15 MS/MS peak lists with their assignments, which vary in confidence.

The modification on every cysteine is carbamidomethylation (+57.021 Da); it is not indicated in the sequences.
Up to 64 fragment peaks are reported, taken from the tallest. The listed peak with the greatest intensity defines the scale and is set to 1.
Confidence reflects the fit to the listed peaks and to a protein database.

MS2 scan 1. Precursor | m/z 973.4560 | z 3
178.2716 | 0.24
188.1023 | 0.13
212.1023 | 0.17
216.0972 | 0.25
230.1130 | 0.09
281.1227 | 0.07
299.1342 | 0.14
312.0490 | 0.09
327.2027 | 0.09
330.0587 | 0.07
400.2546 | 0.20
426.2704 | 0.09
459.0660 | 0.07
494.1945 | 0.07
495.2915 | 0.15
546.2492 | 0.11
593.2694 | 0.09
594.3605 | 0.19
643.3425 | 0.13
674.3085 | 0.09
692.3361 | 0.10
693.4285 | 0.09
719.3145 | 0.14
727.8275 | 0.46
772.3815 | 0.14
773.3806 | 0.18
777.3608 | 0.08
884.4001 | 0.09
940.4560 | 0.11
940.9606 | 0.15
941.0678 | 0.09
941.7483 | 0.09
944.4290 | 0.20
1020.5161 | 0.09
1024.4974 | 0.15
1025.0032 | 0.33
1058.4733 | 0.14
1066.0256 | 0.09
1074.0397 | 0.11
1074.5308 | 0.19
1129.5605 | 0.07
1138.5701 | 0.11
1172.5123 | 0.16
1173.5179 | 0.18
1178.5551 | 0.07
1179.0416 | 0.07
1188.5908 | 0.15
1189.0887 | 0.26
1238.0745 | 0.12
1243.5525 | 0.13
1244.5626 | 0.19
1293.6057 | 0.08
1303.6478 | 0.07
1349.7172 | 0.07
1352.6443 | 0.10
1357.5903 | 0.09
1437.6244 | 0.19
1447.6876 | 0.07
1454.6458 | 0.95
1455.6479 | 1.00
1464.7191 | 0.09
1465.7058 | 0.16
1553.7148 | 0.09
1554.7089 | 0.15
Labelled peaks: y4 400.25, y6 643.34, y7 772.38, y9 944.43, y10 1058.47, y11 1172.51, y12 1243.55, y13 1357.59, y14 1454.65, y14²⁺ 727.83, y15 1553.71, y15²⁺ 777.36, y18²⁺ 940.46, b2 216.10, b5 546.25, b6 674.31, b7 773.38, y14-NH3 1437.62, y14-NH3²⁺ 719.31, y20-H3PO4²⁺ 1024.50, y21-H3PO4²⁺ 1074.04, y23-H3PO4²⁺ 1188.59, b3-H2O 299.13, b13-NH3 1447.69, b20-H3PO4²⁺ 1025.00, a2 188.10, int PN 212.10, int TQ 230.11, int QVV 327.20, int PTKV 426.27, int QVVS[Phospho] 494.19, y18²⁺ M+1 940.96, y21-H3PO4²⁺ M+1 1074.53, y11 M+1 1173.52, y23-H3PO4²⁺ M+1 1189.09, y12 M+1 1244.56, y14 M+1 1455.65, y15 M+1 1554.71
Suggested sequence: NTTQTQVVS[Phospho]PTKVPNANNGDENEGPVK
Confidence in the match: 98%
Measured neutral mass: 2917.346 Da

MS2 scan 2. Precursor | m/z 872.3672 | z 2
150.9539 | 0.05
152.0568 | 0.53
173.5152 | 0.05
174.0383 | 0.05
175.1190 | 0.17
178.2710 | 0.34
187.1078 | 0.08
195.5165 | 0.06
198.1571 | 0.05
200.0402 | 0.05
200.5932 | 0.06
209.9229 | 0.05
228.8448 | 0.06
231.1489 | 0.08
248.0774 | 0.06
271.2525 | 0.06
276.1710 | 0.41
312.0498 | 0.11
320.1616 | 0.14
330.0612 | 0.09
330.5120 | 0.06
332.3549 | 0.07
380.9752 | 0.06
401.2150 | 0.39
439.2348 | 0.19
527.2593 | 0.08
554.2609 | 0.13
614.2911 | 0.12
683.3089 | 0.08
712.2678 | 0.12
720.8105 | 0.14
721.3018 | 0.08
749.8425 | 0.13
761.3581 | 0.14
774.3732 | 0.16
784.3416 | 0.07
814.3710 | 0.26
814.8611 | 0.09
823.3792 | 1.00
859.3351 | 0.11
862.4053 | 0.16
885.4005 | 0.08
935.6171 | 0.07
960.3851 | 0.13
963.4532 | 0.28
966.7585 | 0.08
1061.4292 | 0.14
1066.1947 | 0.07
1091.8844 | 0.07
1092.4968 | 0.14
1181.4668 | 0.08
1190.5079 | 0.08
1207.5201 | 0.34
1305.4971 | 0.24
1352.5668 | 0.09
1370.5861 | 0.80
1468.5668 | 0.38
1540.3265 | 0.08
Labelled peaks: y1 175.12, y3 401.22, y6 712.27, y7 859.34, y8 960.39, y9 1061.43, y11 1305.50, y12 1468.57, b2 276.17, b3 439.23, b4 554.26, b5 683.31, b7 885.40, y5-H3PO4 527.26, y6-H3PO4 614.29, y7-H3PO4 761.36, y8-H3PO4 862.41, y9-H3PO4 963.45, y10-H3PO4 1092.50, y11-H3PO4 1207.52, y12-H3PO4 1370.59, y13-H3PO4²⁺ 749.84, p-H3PO4²⁺ 823.38
Suggested sequence: FKYDETTFSGS[Phospho]PER
Confidence in the match: 98%
Measured neutral mass: 1742.720 Da

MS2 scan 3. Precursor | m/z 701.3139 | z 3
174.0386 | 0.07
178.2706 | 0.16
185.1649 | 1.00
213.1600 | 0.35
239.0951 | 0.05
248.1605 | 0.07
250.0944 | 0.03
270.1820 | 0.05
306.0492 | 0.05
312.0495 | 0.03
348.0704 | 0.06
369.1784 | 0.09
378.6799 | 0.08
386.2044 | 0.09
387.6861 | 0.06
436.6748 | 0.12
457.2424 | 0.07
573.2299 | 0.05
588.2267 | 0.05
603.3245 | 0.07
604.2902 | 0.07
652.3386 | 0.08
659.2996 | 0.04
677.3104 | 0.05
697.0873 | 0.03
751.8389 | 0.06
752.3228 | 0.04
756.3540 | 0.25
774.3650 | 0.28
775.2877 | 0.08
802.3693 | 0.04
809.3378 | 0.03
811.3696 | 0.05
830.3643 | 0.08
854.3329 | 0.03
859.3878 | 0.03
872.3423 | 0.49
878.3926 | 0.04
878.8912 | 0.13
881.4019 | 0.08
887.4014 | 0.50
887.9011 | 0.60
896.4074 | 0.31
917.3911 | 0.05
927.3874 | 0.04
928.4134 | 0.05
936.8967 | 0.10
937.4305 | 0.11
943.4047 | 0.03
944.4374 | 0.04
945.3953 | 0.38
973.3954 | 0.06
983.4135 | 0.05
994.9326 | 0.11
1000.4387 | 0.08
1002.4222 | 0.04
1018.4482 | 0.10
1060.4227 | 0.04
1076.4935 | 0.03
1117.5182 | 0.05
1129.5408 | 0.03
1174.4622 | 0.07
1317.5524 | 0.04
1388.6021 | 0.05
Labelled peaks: y2 248.16, y5 573.23, y7 775.29, y8 872.34, y8²⁺ 436.67, y9 973.40, y10 1060.42, y11 1174.46, y15²⁺ 809.34, y18²⁺ 945.40, y19²⁺ 994.93, b2 213.16, b3 270.18, b11 1129.54, y7-H3PO4 677.31, y8-H3PO4 774.37, y8-H2O 854.33, y8-H3PO4²⁺ 387.69, y11-H3PO4 1076.49, y18-H3PO4²⁺ 896.41, b15-H2O²⁺ 756.35, a2 185.16
Suggested sequence: IVGNTDAEKNSTPSDASS[Phospho]TK
Confidence in the match: 55%
Alternatives: IVGNTDAEKNSTPSDAS[Phospho]STK (35%)
The site of the modification is ambiguous.
Measured neutral mass: 2100.920 Da

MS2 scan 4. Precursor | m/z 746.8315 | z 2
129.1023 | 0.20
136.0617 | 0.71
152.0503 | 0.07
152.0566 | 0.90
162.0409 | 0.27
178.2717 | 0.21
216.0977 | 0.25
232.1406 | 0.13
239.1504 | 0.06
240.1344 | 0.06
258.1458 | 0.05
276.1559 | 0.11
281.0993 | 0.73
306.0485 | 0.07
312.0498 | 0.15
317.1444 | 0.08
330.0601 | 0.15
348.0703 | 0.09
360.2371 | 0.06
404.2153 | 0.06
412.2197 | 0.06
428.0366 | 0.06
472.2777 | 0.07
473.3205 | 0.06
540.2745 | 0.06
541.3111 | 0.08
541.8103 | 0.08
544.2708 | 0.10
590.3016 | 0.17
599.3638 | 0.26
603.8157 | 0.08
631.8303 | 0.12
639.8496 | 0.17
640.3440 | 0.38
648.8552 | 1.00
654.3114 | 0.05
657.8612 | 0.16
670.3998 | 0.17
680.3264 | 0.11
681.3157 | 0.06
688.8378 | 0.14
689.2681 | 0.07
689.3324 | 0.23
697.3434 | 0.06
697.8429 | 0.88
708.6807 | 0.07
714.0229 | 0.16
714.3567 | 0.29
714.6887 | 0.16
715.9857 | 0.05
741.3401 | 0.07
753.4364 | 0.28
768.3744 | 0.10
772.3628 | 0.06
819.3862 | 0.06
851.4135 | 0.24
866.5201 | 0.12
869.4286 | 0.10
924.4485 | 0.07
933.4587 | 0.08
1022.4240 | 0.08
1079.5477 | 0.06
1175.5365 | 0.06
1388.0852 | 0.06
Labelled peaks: y2 232.14, y3 360.24, y4 473.32, y6 697.34, y7 768.37, b2 216.10, b3 317.14, b5 544.27, y6-H3PO4 599.36, y7-H3PO4 670.40, y8-H3PO4 851.41, y11-H3PO4²⁺ 590.30, p-H3PO4²⁺ 697.84
Suggested sequence: TNTNLT[Phospho]AGS[Phospho]LKGR
Confidence in the match: 95%
Measured neutral mass: 1491.648 Da

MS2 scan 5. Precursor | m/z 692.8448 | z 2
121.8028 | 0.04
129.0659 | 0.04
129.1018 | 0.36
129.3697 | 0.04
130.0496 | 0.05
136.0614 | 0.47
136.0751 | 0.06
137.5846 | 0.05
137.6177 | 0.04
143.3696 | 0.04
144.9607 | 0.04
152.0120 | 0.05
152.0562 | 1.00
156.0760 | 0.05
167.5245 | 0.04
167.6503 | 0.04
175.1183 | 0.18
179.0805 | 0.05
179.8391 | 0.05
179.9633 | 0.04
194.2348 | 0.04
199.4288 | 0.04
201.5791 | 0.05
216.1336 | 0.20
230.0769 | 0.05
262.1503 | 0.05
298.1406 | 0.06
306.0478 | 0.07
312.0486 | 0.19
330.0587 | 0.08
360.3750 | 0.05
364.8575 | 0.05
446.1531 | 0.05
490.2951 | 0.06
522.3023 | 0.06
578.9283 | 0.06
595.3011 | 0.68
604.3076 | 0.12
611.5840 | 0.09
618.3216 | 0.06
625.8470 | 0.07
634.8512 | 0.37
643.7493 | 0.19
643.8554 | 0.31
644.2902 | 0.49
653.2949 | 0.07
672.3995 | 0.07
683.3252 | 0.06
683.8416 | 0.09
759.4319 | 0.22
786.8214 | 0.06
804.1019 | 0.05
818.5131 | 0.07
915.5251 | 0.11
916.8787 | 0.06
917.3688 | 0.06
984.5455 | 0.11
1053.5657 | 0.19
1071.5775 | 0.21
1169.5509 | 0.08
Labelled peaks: y1 175.12, y2 262.15, y6 672.40, y7 759.43, y9 915.53, y11 1169.55, b2 216.13, y10-H3PO4 984.55, y11-H3PO4 1071.58, p-H3PO4²⁺ 643.86, p-H2O²⁺ 683.84
Suggested sequence: SKSS[Phospho]GVSSPLLSR
Confidence in the match: 75%
Alternatives: SKS[Phospho]SGVSSPLLSR (25%)
The site of the modification is ambiguous.
Measured neutral mass: 1383.675 Da

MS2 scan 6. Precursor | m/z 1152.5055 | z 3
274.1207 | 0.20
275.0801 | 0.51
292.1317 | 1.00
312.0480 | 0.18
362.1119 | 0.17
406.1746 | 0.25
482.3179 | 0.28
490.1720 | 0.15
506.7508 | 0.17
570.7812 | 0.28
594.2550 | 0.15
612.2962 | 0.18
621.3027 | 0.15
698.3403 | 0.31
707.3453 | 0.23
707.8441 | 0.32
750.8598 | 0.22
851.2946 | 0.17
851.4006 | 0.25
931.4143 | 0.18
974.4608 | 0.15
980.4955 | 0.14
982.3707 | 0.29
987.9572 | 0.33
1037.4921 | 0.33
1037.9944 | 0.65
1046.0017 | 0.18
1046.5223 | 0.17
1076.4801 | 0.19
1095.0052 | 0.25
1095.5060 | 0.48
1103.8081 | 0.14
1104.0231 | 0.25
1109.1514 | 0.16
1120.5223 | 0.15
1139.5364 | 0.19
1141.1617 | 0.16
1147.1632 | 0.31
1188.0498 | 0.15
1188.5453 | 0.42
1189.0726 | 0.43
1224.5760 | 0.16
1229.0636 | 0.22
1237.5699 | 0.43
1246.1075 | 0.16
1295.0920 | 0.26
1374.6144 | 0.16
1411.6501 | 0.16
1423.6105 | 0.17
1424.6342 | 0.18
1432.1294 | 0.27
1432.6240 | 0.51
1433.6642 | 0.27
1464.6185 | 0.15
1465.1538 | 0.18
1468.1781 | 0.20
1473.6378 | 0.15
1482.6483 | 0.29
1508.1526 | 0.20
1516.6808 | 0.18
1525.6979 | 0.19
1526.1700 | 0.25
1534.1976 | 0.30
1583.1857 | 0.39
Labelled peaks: y2 292.13, y3 406.17, y5 594.26, y8 982.37, b8²⁺ 506.75, b10²⁺ 570.78, b11²⁺ 621.30, b13²⁺ 707.35, b14²⁺ 750.86, b16²⁺ 851.40, b17²⁺ 931.41, b18²⁺ 987.96, b19²⁺ 1037.49, b20²⁺ 1095.01, b23²⁺ 1237.57, b25²⁺ 1374.61, y2-H2O 274.12, y7-NH3 851.29, b4-H3PO4 482.32, b11-NH3 1224.58, b11-H2O²⁺ 612.30, b13-H2O²⁺ 698.34, b23-NH3²⁺ 1229.06, b27-NH3²⁺ 1473.64, int NC 275.08, int SNC 362.11, int NCNT 490.17, b13²⁺ M+1 707.84, b19²⁺ M+1 1037.99, b20²⁺ M+1 1095.51
Suggested sequence: KKRS[Phospho]PTAYGATTASSNCIVDDAVNCNTSNCL
Confidence in the match: 75%
Alternatives: KKRSPTAY[Phospho]GATTASSNCIVDDAVNCNTSNCL (20%)
The site of the modification is ambiguous.
Measured neutral mass: 3454.495 Da

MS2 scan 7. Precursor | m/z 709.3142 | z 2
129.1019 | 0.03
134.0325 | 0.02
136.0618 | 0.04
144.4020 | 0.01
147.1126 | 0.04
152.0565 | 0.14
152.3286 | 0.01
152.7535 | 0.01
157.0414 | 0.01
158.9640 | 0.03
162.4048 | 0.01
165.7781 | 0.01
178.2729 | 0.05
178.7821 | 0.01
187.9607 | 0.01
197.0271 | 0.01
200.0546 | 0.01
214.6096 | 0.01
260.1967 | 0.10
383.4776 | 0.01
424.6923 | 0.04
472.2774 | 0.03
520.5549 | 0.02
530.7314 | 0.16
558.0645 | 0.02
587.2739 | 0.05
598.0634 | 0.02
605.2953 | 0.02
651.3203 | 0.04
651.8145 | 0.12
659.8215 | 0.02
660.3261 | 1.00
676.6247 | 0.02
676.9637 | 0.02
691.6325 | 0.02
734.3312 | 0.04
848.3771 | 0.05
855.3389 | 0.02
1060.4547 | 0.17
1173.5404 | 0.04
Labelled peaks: no ion series assigned
Suggested sequence: no confident match
Measured neutral mass: 1416.614 Da

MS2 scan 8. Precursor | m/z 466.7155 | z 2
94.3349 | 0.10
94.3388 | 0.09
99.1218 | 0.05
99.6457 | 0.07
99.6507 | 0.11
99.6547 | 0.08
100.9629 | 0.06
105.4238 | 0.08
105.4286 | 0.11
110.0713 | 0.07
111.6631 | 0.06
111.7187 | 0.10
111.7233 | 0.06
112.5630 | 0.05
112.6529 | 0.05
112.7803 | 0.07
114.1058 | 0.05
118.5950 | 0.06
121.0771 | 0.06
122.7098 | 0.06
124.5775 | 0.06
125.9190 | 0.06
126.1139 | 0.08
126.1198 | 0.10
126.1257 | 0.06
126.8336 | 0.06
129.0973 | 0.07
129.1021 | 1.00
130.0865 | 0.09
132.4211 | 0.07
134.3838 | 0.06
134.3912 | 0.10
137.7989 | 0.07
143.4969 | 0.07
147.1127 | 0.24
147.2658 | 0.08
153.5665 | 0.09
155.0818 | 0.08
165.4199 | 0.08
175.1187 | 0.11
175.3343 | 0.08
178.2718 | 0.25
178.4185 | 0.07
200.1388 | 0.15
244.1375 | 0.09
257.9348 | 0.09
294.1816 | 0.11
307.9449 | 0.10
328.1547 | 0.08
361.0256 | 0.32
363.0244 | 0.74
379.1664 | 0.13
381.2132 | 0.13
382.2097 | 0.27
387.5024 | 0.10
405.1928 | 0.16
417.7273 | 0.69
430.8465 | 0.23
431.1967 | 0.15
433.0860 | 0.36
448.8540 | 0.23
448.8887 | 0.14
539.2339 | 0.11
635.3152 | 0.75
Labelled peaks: y1 147.11, y2 294.18, y3 381.21, y7²⁺ 431.20, b2 200.14, y1-H2O 129.10, y1-NH3 130.09, y6-H3PO4 635.32, y7-H3PO4²⁺ 382.21, p-H3PO4²⁺ 417.73
Suggested sequence: AKS[Phospho]NASFK
Confidence in the match: 95%
Measured neutral mass: 931.416 Da

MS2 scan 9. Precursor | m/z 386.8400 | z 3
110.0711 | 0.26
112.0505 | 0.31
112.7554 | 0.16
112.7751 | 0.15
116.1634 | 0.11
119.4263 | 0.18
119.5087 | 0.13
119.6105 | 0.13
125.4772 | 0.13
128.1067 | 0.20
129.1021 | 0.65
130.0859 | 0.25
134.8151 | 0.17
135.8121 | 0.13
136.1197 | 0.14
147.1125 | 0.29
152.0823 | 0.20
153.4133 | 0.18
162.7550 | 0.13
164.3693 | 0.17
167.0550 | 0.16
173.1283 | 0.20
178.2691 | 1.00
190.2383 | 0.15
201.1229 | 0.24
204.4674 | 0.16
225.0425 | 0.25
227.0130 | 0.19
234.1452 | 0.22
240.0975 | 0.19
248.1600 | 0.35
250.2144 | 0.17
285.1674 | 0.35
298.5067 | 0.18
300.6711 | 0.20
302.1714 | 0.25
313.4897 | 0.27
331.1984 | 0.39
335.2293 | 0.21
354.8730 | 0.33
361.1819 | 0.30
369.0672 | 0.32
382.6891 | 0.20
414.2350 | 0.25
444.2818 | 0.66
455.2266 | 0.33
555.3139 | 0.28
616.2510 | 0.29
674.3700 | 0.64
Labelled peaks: no ion series assigned
Suggested sequence: unknown
Measured neutral mass: 1157.498 Da

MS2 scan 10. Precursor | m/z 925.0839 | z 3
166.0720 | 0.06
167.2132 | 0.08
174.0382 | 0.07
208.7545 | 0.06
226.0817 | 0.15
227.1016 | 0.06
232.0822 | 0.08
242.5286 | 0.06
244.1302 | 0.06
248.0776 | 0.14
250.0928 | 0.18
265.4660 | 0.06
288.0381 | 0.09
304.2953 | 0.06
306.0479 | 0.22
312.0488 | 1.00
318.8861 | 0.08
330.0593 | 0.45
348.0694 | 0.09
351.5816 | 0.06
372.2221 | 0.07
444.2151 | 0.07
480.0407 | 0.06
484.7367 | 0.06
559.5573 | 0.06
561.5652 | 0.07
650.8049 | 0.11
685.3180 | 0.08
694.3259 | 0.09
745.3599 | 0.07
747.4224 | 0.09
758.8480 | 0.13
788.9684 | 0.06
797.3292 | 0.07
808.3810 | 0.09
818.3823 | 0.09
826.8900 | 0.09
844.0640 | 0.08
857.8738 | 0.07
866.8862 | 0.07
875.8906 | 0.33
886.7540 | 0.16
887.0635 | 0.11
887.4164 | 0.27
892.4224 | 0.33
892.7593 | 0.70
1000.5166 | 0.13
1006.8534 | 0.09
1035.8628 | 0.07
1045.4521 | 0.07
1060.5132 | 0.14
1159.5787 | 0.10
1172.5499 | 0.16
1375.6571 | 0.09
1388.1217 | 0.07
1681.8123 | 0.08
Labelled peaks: no ion series assigned
Suggested sequence: no peptide assigned
Measured neutral mass: 2772.230 Da

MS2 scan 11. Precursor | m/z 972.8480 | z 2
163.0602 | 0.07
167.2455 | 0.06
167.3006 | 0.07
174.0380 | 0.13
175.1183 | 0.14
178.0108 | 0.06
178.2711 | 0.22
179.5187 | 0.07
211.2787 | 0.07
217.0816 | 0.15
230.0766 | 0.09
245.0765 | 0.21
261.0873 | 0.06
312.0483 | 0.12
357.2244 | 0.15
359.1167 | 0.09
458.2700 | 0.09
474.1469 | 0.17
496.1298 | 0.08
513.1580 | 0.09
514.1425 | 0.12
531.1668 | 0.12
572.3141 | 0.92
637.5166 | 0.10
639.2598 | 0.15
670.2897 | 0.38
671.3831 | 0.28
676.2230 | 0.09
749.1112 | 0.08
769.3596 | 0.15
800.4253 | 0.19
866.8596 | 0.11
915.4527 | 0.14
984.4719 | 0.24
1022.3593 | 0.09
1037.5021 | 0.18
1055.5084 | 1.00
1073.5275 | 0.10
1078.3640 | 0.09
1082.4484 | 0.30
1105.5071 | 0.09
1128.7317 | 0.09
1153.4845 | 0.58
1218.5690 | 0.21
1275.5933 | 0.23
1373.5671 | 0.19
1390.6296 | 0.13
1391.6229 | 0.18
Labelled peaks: y1 175.12, y6 670.29, y7 769.36, b2 245.08, b3 359.12, b4 474.15, b5 531.17, y3-H3PO4 357.22, y4-H3PO4 458.27, y6-H3PO4 572.31, y7-H3PO4 671.38, y8-H3PO4 800.43, y9-H3PO4 915.45, y10-H3PO4 1082.45, y11-H3PO4 1153.48, y13-H3PO4 1373.57, b5-H2O 513.16, b5-NH3 514.14, b6-H2O 676.22, b10-H3PO4 1078.36, a2 217.08, int ND 230.08
Suggested sequence: DENDGYAS[Phospho]DEVGGTLS[Phospho]R
Confidence in the match: 90%
Alternatives: DENDGYAS[Phospho]DEVGGT[Phospho]LSR (10%)
The site of the modification is ambiguous.
Measured neutral mass: 1943.681 Da

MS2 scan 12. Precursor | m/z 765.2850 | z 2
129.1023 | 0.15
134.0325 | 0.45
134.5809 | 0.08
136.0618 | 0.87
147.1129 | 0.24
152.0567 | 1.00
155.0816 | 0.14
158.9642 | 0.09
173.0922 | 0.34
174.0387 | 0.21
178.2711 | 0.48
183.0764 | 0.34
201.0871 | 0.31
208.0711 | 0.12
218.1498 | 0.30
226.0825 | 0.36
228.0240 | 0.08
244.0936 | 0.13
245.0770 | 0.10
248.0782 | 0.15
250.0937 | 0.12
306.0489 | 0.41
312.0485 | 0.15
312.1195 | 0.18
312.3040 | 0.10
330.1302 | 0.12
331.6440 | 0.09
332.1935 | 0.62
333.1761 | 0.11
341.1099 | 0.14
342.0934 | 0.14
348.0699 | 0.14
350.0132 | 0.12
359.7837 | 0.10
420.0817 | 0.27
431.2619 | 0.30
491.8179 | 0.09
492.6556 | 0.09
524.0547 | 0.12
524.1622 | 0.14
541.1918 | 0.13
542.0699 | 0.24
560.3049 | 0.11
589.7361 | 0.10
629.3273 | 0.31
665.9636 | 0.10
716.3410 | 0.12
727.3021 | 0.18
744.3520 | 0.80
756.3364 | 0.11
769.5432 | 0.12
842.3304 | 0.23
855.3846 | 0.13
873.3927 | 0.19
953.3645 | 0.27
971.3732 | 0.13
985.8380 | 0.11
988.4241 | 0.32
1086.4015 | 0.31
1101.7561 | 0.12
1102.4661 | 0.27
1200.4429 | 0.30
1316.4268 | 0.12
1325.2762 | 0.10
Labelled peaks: y1 147.11, y2 218.15, y3 332.19, y4 431.26, y5 560.30, y6 727.30, y7 842.33, y8 971.37, y9 1086.40, y10 1200.44, b2 201.09, b3 330.13, y1-H2O 129.10, y6-H3PO4 629.33, y7-H3PO4 744.35, y8-H3PO4 873.39, y8-H2O 953.36, y9-H3PO4 988.42, y10-H3PO4 1102.47, b2-H2O 183.08, b3-H2O 312.12, b5-H2O 541.19, a2 173.09, int EN-H2O 226.08, int EN 244.09, int DE 245.08
Suggested sequence: EAENDEDS[Phospho]EVNAK
Confidence in the match: 99%
Measured neutral mass: 1528.555 Da

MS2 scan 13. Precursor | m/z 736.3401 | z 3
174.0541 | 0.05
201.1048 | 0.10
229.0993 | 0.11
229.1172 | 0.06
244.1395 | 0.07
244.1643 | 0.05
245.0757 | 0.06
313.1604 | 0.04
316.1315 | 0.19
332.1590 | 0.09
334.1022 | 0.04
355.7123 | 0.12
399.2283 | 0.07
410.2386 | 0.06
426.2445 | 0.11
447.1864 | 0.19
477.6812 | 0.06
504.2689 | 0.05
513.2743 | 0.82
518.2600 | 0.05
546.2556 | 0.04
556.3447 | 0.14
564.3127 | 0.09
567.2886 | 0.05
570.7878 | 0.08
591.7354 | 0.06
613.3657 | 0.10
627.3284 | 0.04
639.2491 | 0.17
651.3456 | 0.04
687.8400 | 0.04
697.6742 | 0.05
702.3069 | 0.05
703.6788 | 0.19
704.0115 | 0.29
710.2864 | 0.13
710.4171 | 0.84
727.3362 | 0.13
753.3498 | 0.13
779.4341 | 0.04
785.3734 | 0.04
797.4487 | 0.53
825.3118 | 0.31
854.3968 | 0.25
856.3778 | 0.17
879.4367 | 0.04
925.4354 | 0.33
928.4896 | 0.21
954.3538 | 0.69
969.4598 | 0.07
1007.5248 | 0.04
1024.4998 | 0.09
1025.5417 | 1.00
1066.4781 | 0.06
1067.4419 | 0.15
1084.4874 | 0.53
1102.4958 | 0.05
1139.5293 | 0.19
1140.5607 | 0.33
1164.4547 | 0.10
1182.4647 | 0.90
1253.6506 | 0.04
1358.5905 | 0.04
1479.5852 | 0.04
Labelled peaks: y5 556.34, y6 613.37, y7 710.42, y7²⁺ 355.71, y8 797.45, y8²⁺ 399.23, y9 928.49, y10 1025.54, y10²⁺ 513.27, y11 1140.56, y11²⁺ 570.79, y12 1253.65, y12²⁺ 627.33, b2 244.14, b5 639.25, b6 710.29, b7 825.31, b8 954.35, b8²⁺ 477.68, b9 1067.44, b10 1182.46, b10²⁺ 591.74, y8-H2O 779.43, y10-H2O 1007.52, y10-H2O²⁺ 504.27, b3-H3PO4 313.16, b4-H3PO4 426.24, b7-H3PO4 727.34, b8-H3PO4 856.38, b9-H3PO4 969.46, b10-H3PO4 1084.49, b10-H2O 1164.45, b13-H2O 1479.59, p-H3PO4³⁺ 703.68, int PM-CO 201.10, int PM 229.10, int ID 229.12, int DE 245.08, int PMS 316.13, int PPSK 410.24, int PGPPSK 564.31, p-H3PO4³⁺ M+1 704.01
Suggested sequence: RSS[Phospho]IDADELDPMSPGPPSKK
Confidence in the match: 85%
Alternatives: RS[Phospho]SIDADELDPMSPGPPSKK (15%)
The site of the modification is ambiguous.
Measured neutral mass: 2205.998 Da

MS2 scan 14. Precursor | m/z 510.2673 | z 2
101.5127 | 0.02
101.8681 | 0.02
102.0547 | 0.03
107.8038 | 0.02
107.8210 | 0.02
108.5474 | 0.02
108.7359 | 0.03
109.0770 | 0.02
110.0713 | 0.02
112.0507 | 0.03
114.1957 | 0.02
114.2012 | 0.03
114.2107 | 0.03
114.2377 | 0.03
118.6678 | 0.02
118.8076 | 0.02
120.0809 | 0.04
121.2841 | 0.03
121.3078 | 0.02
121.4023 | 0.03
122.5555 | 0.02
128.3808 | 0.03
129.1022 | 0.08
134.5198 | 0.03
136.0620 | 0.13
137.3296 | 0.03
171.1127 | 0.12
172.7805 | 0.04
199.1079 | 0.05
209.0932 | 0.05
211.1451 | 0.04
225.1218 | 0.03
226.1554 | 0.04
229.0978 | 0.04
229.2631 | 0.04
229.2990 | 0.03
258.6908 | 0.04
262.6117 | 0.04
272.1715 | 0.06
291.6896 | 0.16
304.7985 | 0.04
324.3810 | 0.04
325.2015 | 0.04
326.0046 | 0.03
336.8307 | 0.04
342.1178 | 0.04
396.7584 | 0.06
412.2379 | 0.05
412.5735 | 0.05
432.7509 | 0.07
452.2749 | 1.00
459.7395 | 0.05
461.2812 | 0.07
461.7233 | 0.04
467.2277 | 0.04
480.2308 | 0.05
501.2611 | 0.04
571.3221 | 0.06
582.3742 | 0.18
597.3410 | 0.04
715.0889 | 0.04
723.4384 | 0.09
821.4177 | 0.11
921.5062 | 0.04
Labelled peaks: no ion series assigned
Suggested sequence: unknown
Measured neutral mass: 1018.520 Da

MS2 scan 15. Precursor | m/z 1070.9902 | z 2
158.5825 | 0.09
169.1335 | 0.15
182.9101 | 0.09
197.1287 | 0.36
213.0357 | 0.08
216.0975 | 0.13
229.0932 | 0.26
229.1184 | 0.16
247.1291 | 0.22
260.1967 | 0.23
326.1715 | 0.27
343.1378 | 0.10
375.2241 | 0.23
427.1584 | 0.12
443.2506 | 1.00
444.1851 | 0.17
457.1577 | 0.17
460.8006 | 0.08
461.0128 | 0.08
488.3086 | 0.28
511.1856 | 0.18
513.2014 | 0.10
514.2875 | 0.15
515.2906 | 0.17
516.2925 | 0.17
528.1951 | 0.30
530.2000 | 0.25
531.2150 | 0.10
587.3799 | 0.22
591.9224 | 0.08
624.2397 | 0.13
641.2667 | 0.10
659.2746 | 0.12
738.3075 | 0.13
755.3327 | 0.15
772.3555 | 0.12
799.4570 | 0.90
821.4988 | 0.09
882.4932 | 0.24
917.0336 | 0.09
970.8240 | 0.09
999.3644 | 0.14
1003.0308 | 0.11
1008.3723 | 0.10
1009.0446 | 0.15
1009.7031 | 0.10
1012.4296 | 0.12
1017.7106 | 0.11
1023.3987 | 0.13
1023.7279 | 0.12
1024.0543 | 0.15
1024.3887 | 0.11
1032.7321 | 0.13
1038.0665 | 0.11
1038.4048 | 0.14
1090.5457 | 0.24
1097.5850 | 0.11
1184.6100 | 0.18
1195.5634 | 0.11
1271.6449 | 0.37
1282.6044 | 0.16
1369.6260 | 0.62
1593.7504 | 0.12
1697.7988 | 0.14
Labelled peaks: y2 260.20, y3 375.22, y4 488.31, y5 587.38, y7 799.46, y10 1195.56, y11 1282.60, y12 1369.63, y15 1697.80, b2 229.09, b3 343.14, b4 444.19, b5 531.22, b6 659.27, b7 772.36, y8-H3PO4 882.49, y10-H3PO4 1097.59, y11-H3PO4 1184.61, y12-H3PO4 1271.64, y14-NH3 1593.75, b4-NH3 427.16, b5-H2O 513.20, b6-H2O 641.27, b7-NH3 755.33, int NT 216.10, int ID 229.12
Suggested sequence: NNNTSQISSTNT[Phospho]PDVIDLK
Confidence in the match: 95%
Measured neutral mass: 2139.966 Da

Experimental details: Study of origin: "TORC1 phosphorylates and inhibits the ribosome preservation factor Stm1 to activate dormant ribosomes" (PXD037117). Species listed for the study: Saccharomyces cerevisiae and Homo sapiens. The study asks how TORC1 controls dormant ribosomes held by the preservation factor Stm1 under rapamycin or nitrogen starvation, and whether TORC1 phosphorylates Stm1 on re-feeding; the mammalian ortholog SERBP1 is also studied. For these measurements the instrument was Orbitrap Fusion Lumos.